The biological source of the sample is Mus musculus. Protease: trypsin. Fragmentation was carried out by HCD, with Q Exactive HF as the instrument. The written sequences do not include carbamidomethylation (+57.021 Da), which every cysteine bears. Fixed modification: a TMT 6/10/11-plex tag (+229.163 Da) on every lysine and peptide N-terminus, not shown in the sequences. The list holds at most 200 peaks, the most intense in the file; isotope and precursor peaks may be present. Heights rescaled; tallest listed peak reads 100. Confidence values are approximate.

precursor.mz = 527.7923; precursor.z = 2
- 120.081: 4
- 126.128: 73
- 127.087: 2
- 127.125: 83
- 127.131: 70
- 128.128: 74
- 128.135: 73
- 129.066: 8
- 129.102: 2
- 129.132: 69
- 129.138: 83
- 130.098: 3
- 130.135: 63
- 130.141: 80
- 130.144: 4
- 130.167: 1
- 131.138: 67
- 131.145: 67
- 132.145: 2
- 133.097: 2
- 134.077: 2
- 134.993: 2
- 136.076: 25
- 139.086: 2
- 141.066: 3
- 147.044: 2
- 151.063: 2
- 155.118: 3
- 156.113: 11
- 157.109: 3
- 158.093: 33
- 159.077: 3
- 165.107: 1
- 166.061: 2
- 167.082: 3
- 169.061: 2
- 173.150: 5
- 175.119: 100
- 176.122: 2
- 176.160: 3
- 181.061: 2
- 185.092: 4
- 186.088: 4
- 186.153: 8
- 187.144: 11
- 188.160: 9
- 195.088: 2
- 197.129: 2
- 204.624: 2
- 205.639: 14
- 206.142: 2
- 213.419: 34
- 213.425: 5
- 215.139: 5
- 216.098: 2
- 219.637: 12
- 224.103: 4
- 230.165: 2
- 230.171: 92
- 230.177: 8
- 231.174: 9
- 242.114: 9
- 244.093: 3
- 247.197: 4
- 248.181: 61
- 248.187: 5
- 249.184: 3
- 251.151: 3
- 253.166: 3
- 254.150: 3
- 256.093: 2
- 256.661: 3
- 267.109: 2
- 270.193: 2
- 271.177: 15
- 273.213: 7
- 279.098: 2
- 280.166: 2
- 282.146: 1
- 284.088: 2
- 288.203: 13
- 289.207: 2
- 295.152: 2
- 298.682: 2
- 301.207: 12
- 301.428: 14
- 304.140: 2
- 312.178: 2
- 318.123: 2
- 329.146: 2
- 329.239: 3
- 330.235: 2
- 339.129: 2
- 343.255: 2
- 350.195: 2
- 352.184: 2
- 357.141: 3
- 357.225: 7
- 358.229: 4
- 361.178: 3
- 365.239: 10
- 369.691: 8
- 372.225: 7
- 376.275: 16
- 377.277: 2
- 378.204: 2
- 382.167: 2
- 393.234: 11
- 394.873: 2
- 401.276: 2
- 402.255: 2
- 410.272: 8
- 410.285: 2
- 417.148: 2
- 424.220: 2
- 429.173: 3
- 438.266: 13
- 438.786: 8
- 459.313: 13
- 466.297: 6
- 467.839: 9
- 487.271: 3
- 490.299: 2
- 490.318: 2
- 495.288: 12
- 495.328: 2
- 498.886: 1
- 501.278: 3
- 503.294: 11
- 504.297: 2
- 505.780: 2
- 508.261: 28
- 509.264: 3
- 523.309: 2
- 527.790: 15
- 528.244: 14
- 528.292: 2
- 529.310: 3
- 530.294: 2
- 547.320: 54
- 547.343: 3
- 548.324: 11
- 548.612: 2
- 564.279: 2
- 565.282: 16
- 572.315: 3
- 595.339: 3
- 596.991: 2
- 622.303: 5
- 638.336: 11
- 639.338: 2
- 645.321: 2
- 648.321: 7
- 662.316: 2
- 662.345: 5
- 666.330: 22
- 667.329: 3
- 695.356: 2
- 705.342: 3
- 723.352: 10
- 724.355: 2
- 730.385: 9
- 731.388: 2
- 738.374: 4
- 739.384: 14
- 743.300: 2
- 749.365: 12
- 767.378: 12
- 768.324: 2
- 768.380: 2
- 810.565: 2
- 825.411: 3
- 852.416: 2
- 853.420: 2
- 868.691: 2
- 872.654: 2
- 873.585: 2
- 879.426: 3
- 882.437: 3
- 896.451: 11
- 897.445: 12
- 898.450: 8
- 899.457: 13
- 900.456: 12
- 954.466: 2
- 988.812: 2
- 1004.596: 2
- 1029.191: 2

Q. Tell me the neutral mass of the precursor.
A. Computed: 1053.570 Da. Method: (m/z − 1.00728) × 2.

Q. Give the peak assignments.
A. 126.128 = reporter ion; 127.125 = reporter ion; 127.131 = reporter ion; 128.128 = reporter ion; 128.135 = reporter ion; 129.132 = reporter ion; 129.138 = reporter ion; 130.135 = reporter ion; 130.141 = reporter ion; 130.144 = reporter ion; 131.138 = reporter ion; 131.145 = reporter ion; 136.076 = imm(Y); 157.109 = y1-H2O; 158.093 = y1-NH3; 175.119 = y1; 176.122 = y1 13C; 230.171 = tag ion; 231.174 = tag ion 13C; 270.193 = y2-H2O; 271.177 = y2-NH3; 288.203 = y2; 289.207 = y2 13C; 365.239 = a1; 372.225 = y3-NH3; 393.234 = b1; 490.299 = y4; 508.261 = b2; 509.264 = b2 13C; 527.790 = parent(2+); 528.292 = parent(2+) 13C; 530.294 = y5-NH3; 547.320 = y5; 548.324 = y5 13C; 565.282 = b3; 638.336 = a4; 639.338 = a4 13C; 645.321 = y6-NH3; 648.321 = b4-H2O; 662.345 = y6; 666.330 = b4; 667.329 = b4 13C; 739.384 = a5; 749.365 = b5-H2O; 767.378 = b5; 768.380 = b5 13C

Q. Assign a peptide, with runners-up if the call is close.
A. YDGTTLR, 0.99

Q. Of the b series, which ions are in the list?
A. b1, b2, b3, b4 and b5.

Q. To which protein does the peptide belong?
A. Dedicator of cytokinesis protein 1 (Dock1, Q8BUR4), residues 539 to 545.